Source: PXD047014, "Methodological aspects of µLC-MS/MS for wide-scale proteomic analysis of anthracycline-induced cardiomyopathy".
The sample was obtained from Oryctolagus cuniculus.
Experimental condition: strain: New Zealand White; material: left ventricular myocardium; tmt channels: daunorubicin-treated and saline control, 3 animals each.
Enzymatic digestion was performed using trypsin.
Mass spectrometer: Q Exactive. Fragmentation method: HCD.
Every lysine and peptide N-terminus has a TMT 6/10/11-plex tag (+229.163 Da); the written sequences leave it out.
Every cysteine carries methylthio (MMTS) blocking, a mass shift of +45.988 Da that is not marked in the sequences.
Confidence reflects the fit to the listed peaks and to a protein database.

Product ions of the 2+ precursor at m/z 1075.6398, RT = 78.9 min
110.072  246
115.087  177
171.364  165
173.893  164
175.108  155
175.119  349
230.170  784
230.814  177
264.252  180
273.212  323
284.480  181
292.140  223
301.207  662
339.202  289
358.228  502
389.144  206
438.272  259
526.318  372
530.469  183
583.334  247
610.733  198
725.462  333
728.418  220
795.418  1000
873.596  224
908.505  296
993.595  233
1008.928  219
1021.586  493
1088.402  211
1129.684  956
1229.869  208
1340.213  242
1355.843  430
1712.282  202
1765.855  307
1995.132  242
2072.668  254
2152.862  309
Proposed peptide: AGPAGPDLLPGHIPIQVIR (0.99)
Modified residues: only the fixed ones | Formula: C96[13C]4H165N26[15N]O25 | Calculated mass: 2149.2574 Da | Mass error: +3.5 ppm | Explained intensity: 64% | Bond coverage: 9 of 18 | Order not shown by the fragments: P3-A4, P6-D7, P10-I13, P14-I18
Fragment assignments:
* 110.07 = imm H
* 175.12 = y1
* 230.17 = whole tag
* 273.21 = a1
* 292.14 = int. PGH
* 301.21 = b1
* 339.20 = int. PIQ
* 358.23 = b2
* 438.27 = int. PIQV
* 526.32 = b4
* 583.33 = b5
* 725.46 = y6
* 795.42 = b7
* 908.51 = b8
* 993.60 = a9
* 1021.59 = b9
* 1129.68 = y10
* 1355.84 = y12